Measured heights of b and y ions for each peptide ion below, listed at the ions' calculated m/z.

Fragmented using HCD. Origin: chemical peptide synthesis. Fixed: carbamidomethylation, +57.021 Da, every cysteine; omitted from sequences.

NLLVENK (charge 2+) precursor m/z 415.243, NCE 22
147.113 1 y1
228.134 30 b2
261.156 9 y2
301.679 2 y5 2+
341.218 14 b3
358.221 3 y6 2+
390.198 10 y3
440.287 1 b4
489.267 42 y4
602.351 100 y5
715.435 4 y6

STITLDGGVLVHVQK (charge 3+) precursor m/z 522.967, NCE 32
147.113 46 y1
189.087 84 b2
275.171 25 y2
302.171 5 b3
305.687 3 y5 2+
362.229 8 y6 2+
374.240 30 y3
403.219 16 b4
440.274 9 y8 2+
468.785 29 y9 2+
511.299 89 y4
526.298 61 y10 2+
582.840 55 y11 2+
610.367 60 y5
633.364 61 y12 2+
689.906 19 y13 2+
723.451 87 y6
879.541 19 y8
936.562 47 y9
1051.589 100 y10
1164.674 16 y11
1265.721 3 y12

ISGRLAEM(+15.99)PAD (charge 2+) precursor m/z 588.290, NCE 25
201.123 6 b2
205.082 1 y2
302.135 94 y3
414.246 3 b4
437.726 53 b8 2+
449.170 10 y4
486.253 22 b9 2+
521.771 56 b10 2+
527.330 3 b5
531.748 2 y10 2+
578.213 2 y5
598.367 9 b6
649.250 1 y6
727.410 20 b7
874.445 100 b8
975.456 6 y9
1062.488 7 y10